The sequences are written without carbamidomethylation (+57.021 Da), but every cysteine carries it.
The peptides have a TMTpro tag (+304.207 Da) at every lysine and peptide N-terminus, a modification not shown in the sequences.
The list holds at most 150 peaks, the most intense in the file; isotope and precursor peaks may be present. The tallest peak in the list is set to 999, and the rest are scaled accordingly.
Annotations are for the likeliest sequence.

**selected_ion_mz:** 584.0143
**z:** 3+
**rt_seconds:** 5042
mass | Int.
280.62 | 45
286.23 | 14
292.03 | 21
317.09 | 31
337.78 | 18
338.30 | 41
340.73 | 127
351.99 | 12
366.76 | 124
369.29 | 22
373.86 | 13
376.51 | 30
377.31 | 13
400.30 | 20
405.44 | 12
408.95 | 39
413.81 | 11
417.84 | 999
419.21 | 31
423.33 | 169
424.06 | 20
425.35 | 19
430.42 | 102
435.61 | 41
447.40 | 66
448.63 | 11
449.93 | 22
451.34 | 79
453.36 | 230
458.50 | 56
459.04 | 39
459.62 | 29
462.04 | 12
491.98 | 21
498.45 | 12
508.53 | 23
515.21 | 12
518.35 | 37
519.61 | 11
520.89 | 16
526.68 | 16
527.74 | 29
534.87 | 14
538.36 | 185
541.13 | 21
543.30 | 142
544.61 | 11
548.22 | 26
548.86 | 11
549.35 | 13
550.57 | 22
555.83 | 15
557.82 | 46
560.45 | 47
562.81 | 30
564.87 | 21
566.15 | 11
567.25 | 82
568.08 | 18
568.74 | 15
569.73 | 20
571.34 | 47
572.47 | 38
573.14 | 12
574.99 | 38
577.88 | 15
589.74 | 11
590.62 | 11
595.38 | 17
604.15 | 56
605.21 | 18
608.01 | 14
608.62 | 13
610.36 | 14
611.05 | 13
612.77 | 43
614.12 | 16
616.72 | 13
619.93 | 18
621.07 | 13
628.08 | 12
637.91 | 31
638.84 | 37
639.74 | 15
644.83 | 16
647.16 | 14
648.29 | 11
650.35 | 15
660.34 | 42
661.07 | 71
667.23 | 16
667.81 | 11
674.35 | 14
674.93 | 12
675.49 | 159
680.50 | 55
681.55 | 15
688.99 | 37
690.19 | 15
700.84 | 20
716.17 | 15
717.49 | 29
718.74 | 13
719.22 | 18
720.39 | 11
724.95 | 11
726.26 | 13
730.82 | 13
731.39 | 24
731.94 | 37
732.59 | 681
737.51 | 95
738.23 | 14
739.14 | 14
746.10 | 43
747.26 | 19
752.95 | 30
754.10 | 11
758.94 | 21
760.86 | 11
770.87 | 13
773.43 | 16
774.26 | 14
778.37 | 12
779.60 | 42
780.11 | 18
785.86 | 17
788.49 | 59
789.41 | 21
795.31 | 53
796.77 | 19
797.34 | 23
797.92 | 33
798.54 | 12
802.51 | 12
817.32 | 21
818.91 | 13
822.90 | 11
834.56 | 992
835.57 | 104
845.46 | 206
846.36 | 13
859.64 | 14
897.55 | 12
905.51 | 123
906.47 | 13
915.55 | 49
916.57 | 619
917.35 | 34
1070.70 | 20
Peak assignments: 430.42 = y4, 543.30 = y5 +L, 680.50 = y6 +H, 737.51 = y7 +G, 369.29 = y7++, 834.56 = y8 +P, 417.84 = y8++, 905.51 = y9 +A, 453.36 = y9++, 538.36 = y11++ +GL, 447.40 = b2 +AA, 560.45 = b3 +L, 675.49 = b4 +D, 732.59 = b5 +G, 366.76 = b5++, 845.46 = b6 +L, 423.33 = b6++, 916.57 = b7 +A, 661.07 = b11++, 717.49 = b12++ +L, 788.49 = b14++ +AA, 681.55 = y6 M+1, 835.57 = y8 M+1, 846.36 = b6 M+1, 906.47 = y9 M+1
Interpretation: AALDGLAPGHLLAAR
Reliability: 0.99
Calculated monoisotopic mass: 1749.0222 Da; Precursor mass error: -0.6 ppm; Explained intensity: 65%; Cleavages seen: 12 of 14; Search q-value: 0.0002; Protein: Visual system homeobox 2 (Vsx2, Q61412); Protein positions: 51-65; Taxon: Mus musculus; Measured neutral mass: 1749.021 Da

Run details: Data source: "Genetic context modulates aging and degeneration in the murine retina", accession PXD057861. The sample analysed here came from Mus musculus. Digest: trypsin. Mass spectrometer Orbitrap Eclipse, fragmentation CID. Fragments were measured at unit resolution, so match them within 0.5 m/z.